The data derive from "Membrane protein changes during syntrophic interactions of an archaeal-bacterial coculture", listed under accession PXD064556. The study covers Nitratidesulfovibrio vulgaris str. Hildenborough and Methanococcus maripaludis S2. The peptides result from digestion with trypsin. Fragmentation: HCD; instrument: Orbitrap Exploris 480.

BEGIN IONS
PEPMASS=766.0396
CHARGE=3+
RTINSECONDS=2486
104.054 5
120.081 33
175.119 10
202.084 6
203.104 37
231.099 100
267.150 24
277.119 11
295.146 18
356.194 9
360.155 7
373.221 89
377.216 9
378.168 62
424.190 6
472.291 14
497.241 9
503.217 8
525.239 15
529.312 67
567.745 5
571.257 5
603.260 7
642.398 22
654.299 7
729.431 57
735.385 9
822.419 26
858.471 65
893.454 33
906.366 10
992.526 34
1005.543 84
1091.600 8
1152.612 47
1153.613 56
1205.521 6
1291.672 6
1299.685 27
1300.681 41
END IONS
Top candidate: NSMEATSNAVEAVVASNMLTTR
Match confidence: 0.90
Could also be: -
Monoisotopic mass: 2295.0835 Da
Matched intensity: 16%
Bond coverage: 10 of 21
Taxon: Nitratidesulfovibrio vulgaris
Measured neutral mass: 2295.097 Da
Residues whose order the peaks leave open: N1-S2, M3-A9, E11-A12, N17-L19
Peak annotations: 175.119 y1, 377.216 y3, 735.385 y6, 822.419 y7, 893.454 y8, 992.526 y9, 1091.600 y10, 1291.672 y12, 202.084 b2, 906.366 b9, 1205.521 b12, 472.291 y4-18, 104.054 imm(M)
Looks chimeric with: TEFFFESLGVPTR [z=2] - 231.099 b2, 373.221 y3, 378.168 b3, 525.239 b4, 529.312 y5, 642.398 y6, 729.431 y7, 858.471 y8, 1005.543 y9, 1152.612 y10, 1299.685 y11